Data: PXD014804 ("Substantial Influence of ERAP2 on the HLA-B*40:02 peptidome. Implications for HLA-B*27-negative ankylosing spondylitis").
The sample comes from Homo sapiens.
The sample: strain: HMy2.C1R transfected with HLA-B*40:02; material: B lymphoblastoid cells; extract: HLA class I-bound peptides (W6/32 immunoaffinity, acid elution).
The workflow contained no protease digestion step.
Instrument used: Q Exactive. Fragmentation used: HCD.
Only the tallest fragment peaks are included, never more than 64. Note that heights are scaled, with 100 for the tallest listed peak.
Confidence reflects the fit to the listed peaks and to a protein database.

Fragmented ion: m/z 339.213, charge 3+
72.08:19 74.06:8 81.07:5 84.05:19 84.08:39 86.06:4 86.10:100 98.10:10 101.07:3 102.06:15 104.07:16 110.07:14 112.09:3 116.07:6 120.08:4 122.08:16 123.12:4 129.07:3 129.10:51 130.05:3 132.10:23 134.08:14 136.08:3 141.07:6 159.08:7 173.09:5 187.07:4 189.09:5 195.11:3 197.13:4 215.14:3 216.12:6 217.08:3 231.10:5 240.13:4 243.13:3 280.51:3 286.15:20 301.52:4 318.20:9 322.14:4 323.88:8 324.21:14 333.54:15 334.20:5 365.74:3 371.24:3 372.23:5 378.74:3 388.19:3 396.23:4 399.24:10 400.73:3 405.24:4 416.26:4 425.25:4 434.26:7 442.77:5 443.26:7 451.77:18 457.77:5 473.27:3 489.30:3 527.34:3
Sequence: RELKKTQL
How sure: 0.98
Next best: none
PTMs: none | Elemental formula: C44H82N14O13 | Calculated mass: 1014.6186 Da | Share of listed intensity explained: 46% | Protein's organism: Homo sapiens | Precursor neutral mass: 1014.617 Da
Peak identities: y1 132.10, y4 489.30, y6(2+) 365.74, b2 286.15, b3 399.24, b4 527.34, b6(2+) 378.74, b7(2+) 442.77, y2-NH3 243.13, b7-NH3(2+) 434.26, a3 371.24, parent-NH3(3+) 333.54, imm. T 74.06, imm. E-H2O 84.05, imm. K-NH3 84.08, imm. L/I 86.10, imm. Q 101.07, imm. E 102.06, imm. R-NH3 112.09